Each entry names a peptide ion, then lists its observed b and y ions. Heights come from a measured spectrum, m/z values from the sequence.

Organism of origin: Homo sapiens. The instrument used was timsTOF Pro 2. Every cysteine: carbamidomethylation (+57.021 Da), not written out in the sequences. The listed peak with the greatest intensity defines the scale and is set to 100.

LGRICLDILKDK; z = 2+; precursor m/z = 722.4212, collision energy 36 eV
(262.140, 37) (y2)
(390.235, 29) (y3)
(503.319, 41) (y4)
(600.329, 24) (b5)
(616.403, 38) (y5)
(713.413, 62) (b6)
(731.430, 24) (y6)
(828.440, 100) (b7)
(844.514, 10) (y7)
(941.524, 32) (b8)
(1054.608, 29) (b9)
(1297.730, 36) (b11)

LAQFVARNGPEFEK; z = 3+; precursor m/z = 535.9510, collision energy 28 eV
(276.155, 65) (y2)
(313.187, 15) (b3)
(423.224, 60) (y3)
(488.746, 65) (y8(2+))
(524.265, 56) (y9(2+))
(559.324, 27) (b5)
(573.799, 54) (y10(2+))
(647.333, 44) (y11(2+))
(649.319, 31) (y5)
(711.362, 100) (y12(2+))
(730.370, 25) (b13(2+))
(746.881, 76) (y13(2+))
(820.384, 35) (y7)
(976.485, 24) (y8)
(1047.522, 60) (y9)
(1146.590, 22) (y10)

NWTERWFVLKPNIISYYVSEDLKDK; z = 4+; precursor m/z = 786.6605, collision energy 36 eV
(301.130, 19) (b2)
(390.235, 8) (y3)
(417.714, 37) (y7(2+))
(467.248, 15) (y8(2+))
(503.319, 10) (y4)
(548.780, 23) (y9(2+))
(560.272, 19) (b8(2+))
(616.814, 17) (b9(2+))
(618.346, 16) (y5)
(673.827, 11) (y11(2+))
(680.862, 12) (b10(2+))
(687.321, 9) (b5)
(729.388, 9) (b11(2+))
(730.369, 19) (y12(2+))
(747.388, 15) (y6)
(786.410, 34) (b12(2+))
(786.911, 100) (y13(2+))
(834.420, 38) (y7)
(842.952, 18) (b13(2+))
(843.933, 12) (y14(2+))
(873.400, 16) (b6)
(892.459, 19) (y15(2+))
(933.489, 23) (y8)
(943.010, 32) (b15(2+))
(956.507, 13) (y16(2+))
(1013.049, 15) (y17(2+))
(1020.469, 10) (b7)
(1024.541, 24) (b16(2+))
(1096.552, 20) (y9)
(1106.073, 18) (b17(2+))
(1119.537, 12) (b8)
(1155.607, 7) (b18(2+))
(1232.621, 9) (b9)
(1259.615, 3) (y10)
(1307.207, 15) (y21(2+))
(1346.647, 17) (y11)
(1360.716, 5) (b10)
(1377.700, 8) (b22(2+))
(1686.859, 12) (y14)

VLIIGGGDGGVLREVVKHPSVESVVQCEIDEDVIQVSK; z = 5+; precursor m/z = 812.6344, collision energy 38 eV
(213.160, 48) (b2)
(234.145, 29) (y2)
(326.244, 100) (b3)
(333.213, 29) (y3)
(439.328, 33) (b4)
(461.272, 48) (y4)
(496.349, 18) (b5)
(553.371, 29) (b6)
(573.306, 28) (y10(2+))
(574.356, 59) (y5)
(673.424, 76) (y6)
(717.843, 47) (y12(2+))
(725.419, 46) (b8)
(781.872, 40) (y13(2+))
(788.451, 54) (y7)
(900.528, 31) (b18(2+))
(917.494, 46) (y8)
(924.456, 63) (y16(2+))
(1032.521, 62) (y9)
(1038.512, 30) (y18(2+))
(1130.554, 28) (y20(2+))
(1145.605, 33) (y10)
(1150.142, 28) (b23(2+))
(1199.676, 28) (b24(2+))
(1249.210, 18) (b25(2+))
(1274.647, 31) (y11)
(1313.240, 35) (b26(2+))
(1434.678, 10) (y12)
(1639.359, 16) (y29(2+))

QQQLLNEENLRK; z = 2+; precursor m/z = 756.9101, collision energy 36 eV
(303.214, 100) (y2)
(416.298, 74) (y3)
(498.267, 41) (b4)
(530.341, 25) (y4)
(611.351, 48) (b5)
(659.383, 54) (y5)
(788.426, 15) (y6)
(902.469, 67) (y7)
(1015.553, 28) (y8)
(1097.522, 24) (b9)
(1128.637, 38) (y9)
(1256.696, 21) (y10)
(1384.754, 40) (y11)

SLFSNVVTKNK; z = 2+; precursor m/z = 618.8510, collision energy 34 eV
(201.123, 52) (b2)
(261.156, 24) (y2)
(348.192, 46) (b3)
(389.251, 35) (y3)
(435.224, 40) (b4)
(490.298, 32) (y4)
(549.267, 18) (b5)
(589.367, 100) (y5)
(648.335, 27) (b6)
(688.435, 91) (y6)
(802.478, 23) (y7)
(848.451, 22) (b8)
(889.510, 53) (y8)
(1036.579, 77) (y9)

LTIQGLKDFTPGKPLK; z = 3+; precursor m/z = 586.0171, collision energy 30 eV
(260.197, 13) (y2)
(320.213, 23) (y6(2+))
(357.250, 32) (y3)
(370.737, 15) (y7(2+))
(435.258, 16) (b8(2+))
(444.271, 14) (y8(2+))
(456.282, 11) (b4)
(485.345, 10) (y4)
(508.792, 13) (b9(2+))
(513.303, 7) (b5)
(542.366, 22) (y5)
(559.316, 15) (b10(2+))
(565.832, 8) (y10(2+))
(607.843, 1) (b11(2+))
(622.374, 13) (y11(2+))
(626.387, 8) (b6)
(639.419, 100) (y6)
(650.885, 48) (y12(2+))
(700.401, 14) (b13(2+))
(714.914, 39) (y13(2+))
(740.466, 16) (y7)
(748.927, 10) (b14(2+))
(754.482, 8) (b7)
(771.456, 52) (y14(2+))
(805.469, 8) (b15(2+))
(821.980, 36) (y15(2+))
(869.509, 24) (b8)
(887.535, 5) (y8)
(1002.562, 14) (y9)
(1016.578, 21) (b9)
(1117.625, 1) (b10)
(1130.657, 8) (y10)
(1300.762, 7) (y12)
(1399.794, 4) (b13)

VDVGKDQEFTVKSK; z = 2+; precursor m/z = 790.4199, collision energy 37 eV
(371.193, 62) (b4)
(499.287, 100) (b5)
(562.356, 61) (y5)
(614.314, 35) (b6)
(742.373, 29) (b7)
(871.416, 36) (b8)
(1081.552, 52) (y9)
(1218.600, 41) (b11)
(1266.669, 28) (y11)
(1346.695, 32) (b12)

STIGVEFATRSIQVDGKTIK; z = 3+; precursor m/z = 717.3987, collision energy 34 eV
(302.171, 24) (b3)
(359.193, 13) (b4)
(361.245, 12) (y3)
(444.761, 38) (y8(2+))
(458.261, 29) (b5)
(501.303, 28) (y9(2+))
(531.783, 35) (b10(2+))
(546.361, 30) (y5)
(575.299, 26) (b11(2+))
(587.304, 21) (b6)
(622.870, 28) (y11(2+))
(661.388, 24) (y6)
(673.394, 29) (y12(2+))
(695.870, 26) (b13(2+))
(708.912, 30) (y13(2+))
(734.372, 14) (b7)
(760.456, 20) (y7)
(782.446, 33) (y14(2+))
(805.409, 9) (b8)
(846.968, 73) (y15(2+))
(888.515, 13) (y8)
(896.502, 28) (y16(2+))
(906.457, 8) (b9)
(925.013, 100) (y17(2+))
(981.555, 57) (y18(2+))
(1002.542, 25) (b19(2+))
(1062.558, 23) (b10)
(1088.631, 34) (y10)
(1149.590, 8) (b11)
(1390.733, 2) (b13)

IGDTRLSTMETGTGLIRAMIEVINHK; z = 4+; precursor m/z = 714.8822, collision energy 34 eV
(284.172, 26) (y2)
(286.140, 10) (b3)
(372.206, 31) (b7(2+))
(398.215, 35) (y3)
(422.730, 18) (b8(2+))
(488.250, 24) (b9(2+))
(511.299, 18) (y4)
(543.289, 66) (b5)
(552.771, 35) (b10(2+))
(603.295, 43) (b11(2+))
(605.840, 31) (y10(2+))
(610.367, 38) (y5)
(631.806, 23) (b12(2+))
(656.373, 52) (b6)
(662.382, 46) (y11(2+))
(710.840, 21) (b14(2+))
(718.924, 26) (y12(2+))
(739.410, 46) (y6)
(743.405, 22) (b7)
(747.435, 57) (y13(2+))
(767.383, 17) (b15(2+))
(797.958, 34) (y14(2+))
(826.469, 100) (y15(2+))
(844.452, 51) (b8)
(852.494, 6) (y7)
(876.993, 67) (y16(2+))
(937.494, 29) (b18(2+))
(941.514, 34) (y17(2+))
(975.493, 58) (b9)
(1003.014, 20) (b19(2+))
(1007.035, 24) (y18(2+))
(1054.571, 17) (y9)
(1057.558, 24) (y19(2+))
(1059.556, 28) (b20(2+))
(1104.535, 21) (b10)
(1124.077, 9) (b21(2+))
(1173.611, 36) (b22(2+))
(1205.583, 21) (b11)
(1210.672, 3) (y10)
(1262.604, 17) (b12)
(1323.757, 14) (y11)

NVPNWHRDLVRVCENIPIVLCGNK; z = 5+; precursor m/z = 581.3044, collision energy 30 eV
(311.171, 25) (b3)
(318.177, 30) (y3)
(450.752, 92) (y8(2+))
(478.208, 100) (y4)
(591.292, 96) (y5)
(690.360, 100) (y6)
(694.371, 12) (b11(2+))
(803.444, 21) (y7)
(888.442, 28) (b14(2+))
(900.497, 38) (y8)
(945.463, 89) (b15(2+))
(1002.005, 83) (b16(2+))
(1013.581, 11) (y9)
(1050.531, 31) (b17(2+))
(1107.073, 17) (b18(2+))

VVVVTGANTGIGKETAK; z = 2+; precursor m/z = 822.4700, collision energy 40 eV
(298.213, 86) (b3)
(319.198, 100) (y3)
(397.281, 39) (b4)
(448.240, 33) (y4)
(498.329, 76) (b5)
(576.335, 61) (y5)
(626.387, 83) (b7)
(633.357, 65) (y6)
(746.441, 86) (y7)
(803.462, 43) (y8)
(898.499, 68) (b10)
(904.510, 43) (y9)
(1018.553, 47) (y10)
(1089.590, 33) (y11)
(1146.611, 60) (y12)
(1247.659, 96) (y13)
(1346.727, 56) (y14)
(1426.790, 29) (b15)
(1445.796, 64) (y15)

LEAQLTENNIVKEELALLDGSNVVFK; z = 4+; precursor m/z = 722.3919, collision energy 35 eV
(243.134, 40) (b2)
(294.181, 51) (y2)
(314.171, 46) (b3)
(393.250, 39) (y3)
(433.224, 93) (y8(2+))
(442.230, 47) (b4)
(489.766, 64) (y9(2+))
(492.318, 24) (y4)
(546.308, 35) (y10(2+))
(555.314, 36) (b5)
(606.361, 15) (y5)
(638.369, 20) (y12(2+))
(656.361, 21) (b6)
(693.393, 37) (y6)
(741.894, 47) (b13(2+))
(750.414, 100) (y7)
(767.412, 35) (y14(2+))
(785.404, 36) (b7)
(806.415, 53) (b14(2+))
(831.459, 30) (y15(2+))
(862.957, 35) (b15(2+))
(865.441, 78) (y8)
(880.993, 23) (y16(2+))
(898.475, 42) (b16(2+))
(899.447, 31) (b8)
(955.017, 26) (b17(2+))
(978.525, 82) (y9)
(994.557, 22) (y18(2+))
(1011.560, 46) (b18(2+))
(1013.490, 18) (b9)
(1051.578, 31) (y19(2+))
(1091.609, 28) (y10)
(1126.574, 54) (b10)
(1162.647, 4) (y11)
(1166.623, 42) (y21(2+))
(1225.642, 25) (b11)
(1247.655, 30) (b23(2+))
(1353.737, 36) (b12)

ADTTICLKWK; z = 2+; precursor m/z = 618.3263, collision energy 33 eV
(288.119, 47) (b3)
(333.192, 37) (y2)
(389.167, 36) (b4)
(461.287, 33) (y3)
(502.251, 34) (b5)
(574.371, 17) (y4)
(662.281, 23) (b6)
(734.402, 85) (y5)
(775.365, 10) (b7)
(847.486, 35) (y6)
(903.460, 33) (b8)
(948.534, 100) (y7)
(1049.581, 45) (y8)
(1089.540, 23) (b9)
(1164.608, 10) (y9)